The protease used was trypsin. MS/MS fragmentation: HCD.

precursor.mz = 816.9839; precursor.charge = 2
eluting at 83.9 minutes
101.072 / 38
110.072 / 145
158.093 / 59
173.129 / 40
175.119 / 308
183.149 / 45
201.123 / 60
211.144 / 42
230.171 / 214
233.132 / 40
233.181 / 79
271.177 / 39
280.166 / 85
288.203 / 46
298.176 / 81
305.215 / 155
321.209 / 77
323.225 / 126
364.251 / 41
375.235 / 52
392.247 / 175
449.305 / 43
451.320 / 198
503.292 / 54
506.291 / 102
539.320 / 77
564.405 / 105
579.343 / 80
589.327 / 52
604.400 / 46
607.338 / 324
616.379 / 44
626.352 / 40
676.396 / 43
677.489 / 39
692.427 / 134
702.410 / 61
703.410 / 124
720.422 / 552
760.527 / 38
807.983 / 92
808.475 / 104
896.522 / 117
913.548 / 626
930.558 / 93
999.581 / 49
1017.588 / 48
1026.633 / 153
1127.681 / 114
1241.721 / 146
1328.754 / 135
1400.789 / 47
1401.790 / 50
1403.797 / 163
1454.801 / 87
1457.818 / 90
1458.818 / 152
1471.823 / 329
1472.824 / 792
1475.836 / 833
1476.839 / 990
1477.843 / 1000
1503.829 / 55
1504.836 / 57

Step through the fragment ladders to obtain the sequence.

Since the precursor at m/z 816.9839 has charge 2+, its neutral mass is 1631.953 Da.

y ladder (C-terminus first), start = water + proton (19.018):
y1 175.119: +156.101 = R
y2 288.203: +113.084 = L/I
y3 375.235: +87.032 = S
y4 503.292: +128.057 = Q
y5 616.379: +113.087 = L/I
y6 703.410: +87.031 = S
y8 913.548: +210.138 = a gap (could be L/I + P, in either order)
y9 1026.633: +113.085 = L/I
y10 1127.681: +101.048 = T
y11 1241.721: +114.040 = N
Between the last y ion and the whole peptide (MH+): 391.24 = S with the terminal +304.21

b ions read from the N-terminal end; the starting point is a proton (1.007):
b1 392.247: +391.240 = S with the terminal +304.21
b2 506.291: +114.044 = N
b3 607.338: +101.047 = T
b4 720.422: +113.084 = L/I
b6 930.558: +210.136 = a gap (could be L/I + P, in either order)
b7 1017.588: +87.030 = S

Result: (+304.21)-SNTL<210.136>SLQSLR, incomplete where a mass is shown. L is written for L/I.

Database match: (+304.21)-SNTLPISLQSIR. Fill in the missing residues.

PI accounts for the 210.136 gap (calc. 210.137).
Total: 1631.953 Da calculated, 1631.953 Da from the precursor.

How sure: 99%
Marked peaks: {"Imm-Q": 101.072, "y1-NH3": 158.093, "y1": 175.119, "y2-NH3": 271.177, "PIS-H2O internal": 280.166, "y2": 288.203, "PIS internal": 298.176, "cleaved tag": 305.215, "a1": 364.251, "y3": 375.235, "b1": 392.247, "y4": 503.292, "b2": 506.291, "PISLQ internal": 539.320, "a3": 579.343, "b3-H2O": 589.327, "b3": 607.338, "y5": 616.379, "PISLQS internal": 626.352, "a4": 692.427, "b4-H2O": 702.410, "y6": 703.410, "b4": 720.422, "p-H2O^2+": 807.983, "p-NH3^2+": 808.475, "y8-NH3": 896.522, "y8": 913.548, "b6": 930.558, "b7-H2O": 999.581, "b7": 1017.588, "y9": 1026.633, "y10": 1127.681, "y11": 1241.721}